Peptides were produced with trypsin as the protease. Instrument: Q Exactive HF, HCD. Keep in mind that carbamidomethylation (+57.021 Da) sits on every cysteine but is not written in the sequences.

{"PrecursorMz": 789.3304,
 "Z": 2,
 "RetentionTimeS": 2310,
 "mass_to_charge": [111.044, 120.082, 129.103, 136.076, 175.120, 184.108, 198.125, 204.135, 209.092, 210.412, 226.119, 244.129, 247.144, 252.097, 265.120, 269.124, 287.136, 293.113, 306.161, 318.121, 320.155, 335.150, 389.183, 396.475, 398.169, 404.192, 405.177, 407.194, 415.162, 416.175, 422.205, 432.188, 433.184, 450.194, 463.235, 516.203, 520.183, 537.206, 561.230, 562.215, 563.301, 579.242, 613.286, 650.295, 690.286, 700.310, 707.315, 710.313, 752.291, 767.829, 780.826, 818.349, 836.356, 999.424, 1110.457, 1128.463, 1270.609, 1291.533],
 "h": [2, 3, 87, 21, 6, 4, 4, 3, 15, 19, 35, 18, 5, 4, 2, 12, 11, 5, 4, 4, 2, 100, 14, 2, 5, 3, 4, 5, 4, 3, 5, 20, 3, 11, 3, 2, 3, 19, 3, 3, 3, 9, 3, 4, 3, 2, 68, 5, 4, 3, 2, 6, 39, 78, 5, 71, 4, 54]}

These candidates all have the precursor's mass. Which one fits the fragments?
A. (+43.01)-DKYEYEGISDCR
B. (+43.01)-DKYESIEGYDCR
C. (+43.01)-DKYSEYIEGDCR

A: (+43.01)-DKYEYEGISDCR. Looking at matched b and y ions, we get 12 for A, 9 for B and 7 for C.

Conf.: 85%
Peak labels: 175.120 [y1], 335.150 [y2], 537.206 [y4], 650.295 [y5], 707.315 [y6], 836.356 [y7], 999.424 [y8], 1291.533 [y10], 710.313 [y11 2+], 287.136 [b2], 450.194 [b3], 579.242 [b4], 318.121 [y2-NH3], 520.183 [y4-NH3], 690.286 [y6-NH3], 818.349 [y7-H2O], 269.124 [b2-H2O], 432.188 [b3-H2O], 561.230 [b4-H2O], 562.215 [b4-NH3], 422.205 [a3], 780.826 [prec-NH3 2+], 265.120 [internal-YE-CO], 293.113 [internal-YE], 136.076 [immonium Y]